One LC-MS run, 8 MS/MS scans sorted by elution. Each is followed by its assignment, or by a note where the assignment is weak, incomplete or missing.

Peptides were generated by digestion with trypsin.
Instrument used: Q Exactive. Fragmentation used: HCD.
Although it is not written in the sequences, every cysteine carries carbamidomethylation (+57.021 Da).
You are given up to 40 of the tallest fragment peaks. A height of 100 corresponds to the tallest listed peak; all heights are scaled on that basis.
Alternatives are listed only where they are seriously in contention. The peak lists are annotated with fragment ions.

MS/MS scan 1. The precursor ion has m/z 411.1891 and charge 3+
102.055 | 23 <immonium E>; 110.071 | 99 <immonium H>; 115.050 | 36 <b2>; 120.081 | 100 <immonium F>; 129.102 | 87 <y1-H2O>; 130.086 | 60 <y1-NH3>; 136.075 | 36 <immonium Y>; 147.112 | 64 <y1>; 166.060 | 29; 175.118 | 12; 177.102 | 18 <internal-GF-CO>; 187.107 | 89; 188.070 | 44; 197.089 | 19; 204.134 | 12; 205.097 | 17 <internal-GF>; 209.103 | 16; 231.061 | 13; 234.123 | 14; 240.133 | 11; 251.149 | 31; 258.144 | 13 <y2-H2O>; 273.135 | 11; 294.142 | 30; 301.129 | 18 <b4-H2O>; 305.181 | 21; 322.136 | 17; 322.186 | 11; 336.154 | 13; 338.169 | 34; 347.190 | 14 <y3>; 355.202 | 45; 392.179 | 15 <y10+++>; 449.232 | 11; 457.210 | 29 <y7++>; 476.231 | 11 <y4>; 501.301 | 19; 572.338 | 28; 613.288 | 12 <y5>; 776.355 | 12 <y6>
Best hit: GGGFHYHEAEK (prob. 0.99)
Modified residues: none
Elemental formula: C55H74N16O17
Intensity explained: 56%
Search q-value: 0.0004

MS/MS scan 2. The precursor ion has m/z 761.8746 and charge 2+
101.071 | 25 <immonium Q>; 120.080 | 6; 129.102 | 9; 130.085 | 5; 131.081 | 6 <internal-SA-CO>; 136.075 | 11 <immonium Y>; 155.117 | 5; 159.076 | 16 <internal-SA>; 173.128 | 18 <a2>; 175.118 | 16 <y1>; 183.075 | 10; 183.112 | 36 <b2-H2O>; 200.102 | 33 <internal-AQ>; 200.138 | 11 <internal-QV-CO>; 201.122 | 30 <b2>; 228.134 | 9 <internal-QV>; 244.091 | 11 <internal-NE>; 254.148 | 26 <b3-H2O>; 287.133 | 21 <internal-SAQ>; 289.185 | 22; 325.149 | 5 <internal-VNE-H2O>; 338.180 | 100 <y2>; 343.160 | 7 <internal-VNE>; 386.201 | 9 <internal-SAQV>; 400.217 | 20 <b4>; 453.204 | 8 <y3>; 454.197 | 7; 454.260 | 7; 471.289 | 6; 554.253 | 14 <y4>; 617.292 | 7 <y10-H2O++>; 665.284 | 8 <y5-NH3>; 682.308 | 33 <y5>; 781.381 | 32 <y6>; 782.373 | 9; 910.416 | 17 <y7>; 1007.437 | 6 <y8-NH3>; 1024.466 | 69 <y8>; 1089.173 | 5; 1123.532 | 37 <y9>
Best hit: LSAQVNEVQTDYR (prob. 0.99)
Modified residues: none
Elemental formula: C64H103N19O24
Intensity explained: 87%
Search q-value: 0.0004

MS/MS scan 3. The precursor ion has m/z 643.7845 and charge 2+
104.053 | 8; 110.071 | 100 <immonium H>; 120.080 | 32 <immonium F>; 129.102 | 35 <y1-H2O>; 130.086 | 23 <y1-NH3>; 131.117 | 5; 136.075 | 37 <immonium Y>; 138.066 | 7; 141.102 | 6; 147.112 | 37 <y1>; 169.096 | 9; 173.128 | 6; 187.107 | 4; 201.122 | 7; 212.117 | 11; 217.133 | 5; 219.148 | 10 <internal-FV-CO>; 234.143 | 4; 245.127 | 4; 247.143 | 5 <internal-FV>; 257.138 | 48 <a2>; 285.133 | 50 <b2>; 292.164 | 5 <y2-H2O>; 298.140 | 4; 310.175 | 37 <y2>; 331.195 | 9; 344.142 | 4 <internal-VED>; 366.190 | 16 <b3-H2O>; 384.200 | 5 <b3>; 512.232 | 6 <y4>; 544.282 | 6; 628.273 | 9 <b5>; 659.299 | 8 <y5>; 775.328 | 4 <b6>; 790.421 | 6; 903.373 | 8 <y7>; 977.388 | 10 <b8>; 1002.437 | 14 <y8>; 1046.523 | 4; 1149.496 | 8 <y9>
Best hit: HFVEDFSDYK (prob. 0.99)
Modified residues: none
Elemental formula: C60H79N13O19
Intensity explained: 83%
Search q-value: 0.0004

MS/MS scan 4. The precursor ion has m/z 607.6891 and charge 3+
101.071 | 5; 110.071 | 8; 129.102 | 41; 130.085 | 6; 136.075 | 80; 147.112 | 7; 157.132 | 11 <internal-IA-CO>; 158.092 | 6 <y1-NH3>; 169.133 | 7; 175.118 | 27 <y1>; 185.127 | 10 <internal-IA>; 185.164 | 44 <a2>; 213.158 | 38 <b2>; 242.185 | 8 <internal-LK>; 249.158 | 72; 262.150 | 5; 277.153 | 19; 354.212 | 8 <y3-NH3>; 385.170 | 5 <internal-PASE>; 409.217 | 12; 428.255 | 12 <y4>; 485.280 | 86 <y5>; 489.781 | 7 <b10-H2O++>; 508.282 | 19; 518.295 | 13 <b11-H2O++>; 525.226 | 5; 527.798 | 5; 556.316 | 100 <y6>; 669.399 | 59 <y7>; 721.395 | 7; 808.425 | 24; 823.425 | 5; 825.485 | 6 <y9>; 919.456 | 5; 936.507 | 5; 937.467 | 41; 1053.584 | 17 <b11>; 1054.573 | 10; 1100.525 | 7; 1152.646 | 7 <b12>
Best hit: VLLKPASEGTGVIAGGPVR (prob. 0.90)
Modified residues: none
Elemental formula: C81H141N23O24
Intensity explained: 54%
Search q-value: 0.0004

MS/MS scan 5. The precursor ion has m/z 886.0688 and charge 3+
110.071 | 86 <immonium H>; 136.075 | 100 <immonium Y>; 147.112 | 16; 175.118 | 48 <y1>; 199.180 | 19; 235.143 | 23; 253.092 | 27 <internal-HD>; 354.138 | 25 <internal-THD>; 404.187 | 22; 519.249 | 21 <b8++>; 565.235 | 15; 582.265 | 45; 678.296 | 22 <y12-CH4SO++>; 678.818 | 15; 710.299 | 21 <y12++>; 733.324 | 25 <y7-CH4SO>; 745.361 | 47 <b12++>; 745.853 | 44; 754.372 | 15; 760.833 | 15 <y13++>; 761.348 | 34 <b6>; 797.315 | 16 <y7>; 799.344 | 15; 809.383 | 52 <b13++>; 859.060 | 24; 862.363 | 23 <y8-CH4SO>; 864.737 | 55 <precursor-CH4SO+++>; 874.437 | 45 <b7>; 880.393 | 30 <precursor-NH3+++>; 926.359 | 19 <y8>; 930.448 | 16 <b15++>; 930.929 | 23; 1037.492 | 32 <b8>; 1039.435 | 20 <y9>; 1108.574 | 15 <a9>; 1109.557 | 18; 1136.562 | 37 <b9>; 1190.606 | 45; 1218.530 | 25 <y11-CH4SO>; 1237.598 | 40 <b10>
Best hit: RLETTCIYVTHDQIEAM[Oxidation]TMGDR (prob. 0.50); alternatively RLETTCIYVTHDQIEAMTM[Oxidation]GDR (prob. 0.40)

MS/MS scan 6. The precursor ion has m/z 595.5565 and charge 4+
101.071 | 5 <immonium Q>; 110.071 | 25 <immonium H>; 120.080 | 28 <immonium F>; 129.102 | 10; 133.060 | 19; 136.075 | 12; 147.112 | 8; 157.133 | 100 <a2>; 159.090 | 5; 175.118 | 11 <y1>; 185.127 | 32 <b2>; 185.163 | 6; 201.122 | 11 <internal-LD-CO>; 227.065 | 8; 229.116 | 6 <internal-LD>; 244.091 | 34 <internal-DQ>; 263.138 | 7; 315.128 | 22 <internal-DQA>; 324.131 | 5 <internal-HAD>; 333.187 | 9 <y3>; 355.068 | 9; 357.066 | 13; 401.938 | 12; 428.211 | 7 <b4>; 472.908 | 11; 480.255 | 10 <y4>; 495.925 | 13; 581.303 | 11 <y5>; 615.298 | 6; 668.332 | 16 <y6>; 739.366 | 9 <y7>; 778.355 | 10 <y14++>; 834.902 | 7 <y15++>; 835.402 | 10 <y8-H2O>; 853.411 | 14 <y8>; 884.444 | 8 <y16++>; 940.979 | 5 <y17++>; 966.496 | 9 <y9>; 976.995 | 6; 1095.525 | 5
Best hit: ALDQALVLHADHELNASTFSAR (prob. 0.99)
Modified residues: none
Elemental formula: C103H163N31O34
Intensity explained: 73%
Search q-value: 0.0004

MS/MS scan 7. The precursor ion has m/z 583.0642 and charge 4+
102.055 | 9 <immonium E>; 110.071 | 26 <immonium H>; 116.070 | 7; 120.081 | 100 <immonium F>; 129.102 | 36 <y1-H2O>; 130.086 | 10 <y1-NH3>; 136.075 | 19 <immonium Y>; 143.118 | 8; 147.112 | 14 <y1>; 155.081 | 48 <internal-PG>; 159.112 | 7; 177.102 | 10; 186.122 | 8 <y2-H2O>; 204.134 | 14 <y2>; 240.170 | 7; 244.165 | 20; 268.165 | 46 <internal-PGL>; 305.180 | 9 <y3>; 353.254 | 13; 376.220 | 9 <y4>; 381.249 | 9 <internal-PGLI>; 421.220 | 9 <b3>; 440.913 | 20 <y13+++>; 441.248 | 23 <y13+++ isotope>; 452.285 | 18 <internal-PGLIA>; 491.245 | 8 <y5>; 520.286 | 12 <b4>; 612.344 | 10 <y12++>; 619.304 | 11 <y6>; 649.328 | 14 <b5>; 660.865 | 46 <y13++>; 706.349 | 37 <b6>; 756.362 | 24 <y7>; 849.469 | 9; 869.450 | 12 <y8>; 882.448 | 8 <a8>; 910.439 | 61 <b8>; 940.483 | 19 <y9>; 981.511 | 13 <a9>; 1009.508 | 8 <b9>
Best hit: RTYVEGFGVPGLIAIHQDATGK (prob. 0.99)
Modified residues: none
Elemental formula: C105H165N29O31
Intensity explained: 90%
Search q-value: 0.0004

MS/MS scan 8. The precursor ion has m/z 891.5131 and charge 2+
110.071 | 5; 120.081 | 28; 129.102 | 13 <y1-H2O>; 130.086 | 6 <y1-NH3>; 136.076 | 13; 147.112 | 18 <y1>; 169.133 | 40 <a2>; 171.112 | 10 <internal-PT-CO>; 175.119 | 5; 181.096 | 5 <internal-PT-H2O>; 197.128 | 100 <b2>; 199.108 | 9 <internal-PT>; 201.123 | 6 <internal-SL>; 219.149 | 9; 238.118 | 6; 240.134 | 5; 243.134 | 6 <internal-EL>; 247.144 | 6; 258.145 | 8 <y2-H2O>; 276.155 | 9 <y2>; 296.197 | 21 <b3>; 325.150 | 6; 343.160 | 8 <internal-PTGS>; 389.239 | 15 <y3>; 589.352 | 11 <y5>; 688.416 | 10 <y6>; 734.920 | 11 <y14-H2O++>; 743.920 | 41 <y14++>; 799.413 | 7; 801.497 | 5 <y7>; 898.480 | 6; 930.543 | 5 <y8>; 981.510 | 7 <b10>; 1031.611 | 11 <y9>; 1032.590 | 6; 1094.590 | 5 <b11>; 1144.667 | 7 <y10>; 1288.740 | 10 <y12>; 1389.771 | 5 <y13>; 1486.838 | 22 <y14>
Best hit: VPVPTGSLTELVTVLEK (prob. 0.99)
Modified residues: none
Elemental formula: C81H140N18O26
Intensity explained: 81%
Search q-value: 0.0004